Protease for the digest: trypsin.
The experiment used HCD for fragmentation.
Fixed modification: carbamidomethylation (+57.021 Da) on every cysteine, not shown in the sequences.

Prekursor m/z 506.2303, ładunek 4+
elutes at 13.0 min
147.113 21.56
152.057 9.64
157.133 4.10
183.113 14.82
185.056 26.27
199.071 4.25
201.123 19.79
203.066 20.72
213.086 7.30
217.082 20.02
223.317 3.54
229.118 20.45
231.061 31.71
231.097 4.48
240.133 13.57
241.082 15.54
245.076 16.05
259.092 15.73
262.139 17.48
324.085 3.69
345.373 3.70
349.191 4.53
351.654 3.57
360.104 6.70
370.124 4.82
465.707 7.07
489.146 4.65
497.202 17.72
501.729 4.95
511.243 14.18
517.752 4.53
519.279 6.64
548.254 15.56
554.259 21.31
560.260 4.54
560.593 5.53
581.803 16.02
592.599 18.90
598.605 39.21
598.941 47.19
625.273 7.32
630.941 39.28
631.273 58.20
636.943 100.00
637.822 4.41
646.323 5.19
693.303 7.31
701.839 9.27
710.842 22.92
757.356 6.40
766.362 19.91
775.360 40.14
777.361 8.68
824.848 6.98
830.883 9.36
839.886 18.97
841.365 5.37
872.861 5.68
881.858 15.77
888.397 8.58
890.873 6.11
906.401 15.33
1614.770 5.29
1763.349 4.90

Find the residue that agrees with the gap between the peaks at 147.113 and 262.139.
It works out to 115.026, which fits aspartate (D) (residue mass 115.027).

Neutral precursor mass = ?
By the relation M = (m/z − 1.00728) × 4, M is 2020.892 Da.

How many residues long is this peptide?
Length: 16 residues.

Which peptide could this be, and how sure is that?
LDDEEEEKKEEEEKDK
Assignment confidence: 99%

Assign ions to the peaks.
y1 147.113 | a2 201.123 | int. DD-CO 203.066 | int. DE-CO 217.082 | b2 229.118 | int. DD 231.061 | int. EE-CO 231.097 | int. EE-H2O 241.082 | int. DE 245.076 | int. EE 259.092 | y2 262.139 | int. DDE 360.104 | int. DDEE 489.146 | precursor-H2O⁴⁺ 501.729 | y8²⁺ 517.752 | y4 519.279 | y13³⁺ 560.260 | y13³⁺ 13C 560.593 | y9²⁺ 581.803 | y14³⁺ 598.605 | y14³⁺ 13C 598.941 | y15³⁺ 636.943 | y10²⁺ 646.323 | y11-H2O²⁺ 701.839 | y11²⁺ 710.842 | y12-H2O²⁺ 766.362 | y12²⁺ 775.360 | y6 777.361 | y13-H2O²⁺ 830.883 | y13²⁺ 839.886 | y7-H2O 888.397 | y7 906.401

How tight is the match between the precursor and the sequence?
Referenced to the computed m/z of 506.2313, the error is -2.0 ppm.